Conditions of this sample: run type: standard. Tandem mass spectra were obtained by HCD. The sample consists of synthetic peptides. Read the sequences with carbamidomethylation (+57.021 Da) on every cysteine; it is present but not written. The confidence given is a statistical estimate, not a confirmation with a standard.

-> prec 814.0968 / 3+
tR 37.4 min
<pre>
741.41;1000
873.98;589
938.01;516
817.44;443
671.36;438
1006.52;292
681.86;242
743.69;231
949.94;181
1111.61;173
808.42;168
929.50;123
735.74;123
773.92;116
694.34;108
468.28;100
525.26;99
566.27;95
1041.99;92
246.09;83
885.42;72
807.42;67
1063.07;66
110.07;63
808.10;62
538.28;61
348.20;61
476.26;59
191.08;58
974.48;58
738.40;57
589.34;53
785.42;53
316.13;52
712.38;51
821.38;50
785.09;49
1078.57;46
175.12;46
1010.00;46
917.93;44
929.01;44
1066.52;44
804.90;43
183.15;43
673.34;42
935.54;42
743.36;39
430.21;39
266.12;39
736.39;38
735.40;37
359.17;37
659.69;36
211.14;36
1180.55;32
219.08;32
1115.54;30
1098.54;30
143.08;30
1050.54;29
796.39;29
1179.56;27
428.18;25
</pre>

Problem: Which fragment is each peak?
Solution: y1 +R (175.12) | y8 (935.54) | y8++ (468.28) | y12++ (681.86) | y13++ +I (738.40) | y14++ +A (773.92) | y15++ +S (817.44) | y16++ +I (873.98) | y17++ +Q (938.01) | y19++ +LH (1063.07) | y20++ +P (1111.61) | y20+++ (741.41) | y21+++ +M (785.09) | b2 +SM (219.08) | b3 +P (316.13) | b5 +LH (566.27) | b6 +Q (694.34) | b7 +I (807.42) | b10 +SAI (1078.57) | y12-NH3++ (673.34) | y17-H2O++ (929.01) | y17-NH3++ (929.50) | a2 (191.08) | a5 (538.28) | prec-H2O+++ (808.10) | prec-NH3+++ (808.42) | internal-PL-CO (183.15) | internal-PL (211.14) | internal-HQ (266.12) | internal-PLH (348.20) | internal-PSQD (428.18) | internal-PLHQ (476.26) | internal-PLHQI (589.34) | H immonium (110.07)

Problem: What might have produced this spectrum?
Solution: {"SMPLHQISAIPSQDAISARVYR": 0.99}